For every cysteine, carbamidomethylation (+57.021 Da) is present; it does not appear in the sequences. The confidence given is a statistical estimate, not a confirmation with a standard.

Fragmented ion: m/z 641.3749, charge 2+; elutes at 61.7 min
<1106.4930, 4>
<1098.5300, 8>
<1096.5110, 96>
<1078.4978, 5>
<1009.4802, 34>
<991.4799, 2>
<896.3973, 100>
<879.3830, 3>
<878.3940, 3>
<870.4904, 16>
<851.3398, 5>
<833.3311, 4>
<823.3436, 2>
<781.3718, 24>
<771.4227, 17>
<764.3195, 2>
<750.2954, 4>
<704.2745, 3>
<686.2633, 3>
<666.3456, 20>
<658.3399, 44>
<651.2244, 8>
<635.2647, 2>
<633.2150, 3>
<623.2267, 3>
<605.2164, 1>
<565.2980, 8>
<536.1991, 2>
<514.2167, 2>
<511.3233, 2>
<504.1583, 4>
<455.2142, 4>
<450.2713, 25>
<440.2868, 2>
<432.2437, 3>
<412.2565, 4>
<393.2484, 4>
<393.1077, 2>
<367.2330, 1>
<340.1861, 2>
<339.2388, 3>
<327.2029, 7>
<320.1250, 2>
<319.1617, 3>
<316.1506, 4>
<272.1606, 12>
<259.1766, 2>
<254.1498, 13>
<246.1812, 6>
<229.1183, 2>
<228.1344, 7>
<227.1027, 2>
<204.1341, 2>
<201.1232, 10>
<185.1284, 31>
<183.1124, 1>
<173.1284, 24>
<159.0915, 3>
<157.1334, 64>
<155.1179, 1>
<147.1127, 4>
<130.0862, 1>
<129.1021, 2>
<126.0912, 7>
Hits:
1. AIGK(ac)VIPEIDGK: very likely
PTMs: acetylation on K4 | Formula: C58H100N14O18 | Error: +1.0 ppm | Bonds covered: 8 of 11 | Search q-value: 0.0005 | Precursor neutral mass: 1280.735 Da
Ions assigned: y1 at 147.1127, y2 at 204.1341, y3 at 319.1617, y4 at 432.2437, y6 at 658.3399, y7 at 771.4227, y8 at 870.4904, b2 at 185.1284, b4 at 412.2565, b5 at 511.3233, y1-H2O at 129.1021, y1-NH3 at 130.0862, a2 at 157.1334, internal GK(ac)V at 327.2029, internal IPE at 340.1861, internal IGK(ac)V at 440.2868, internal PEID at 455.2142, imm. K(ac)-NH3 at 126.0912

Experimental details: The sample analysed here came from Staphylococcus aureus. The digestion used trypsin. Which instrument? Orbitrap Fusion Lumos.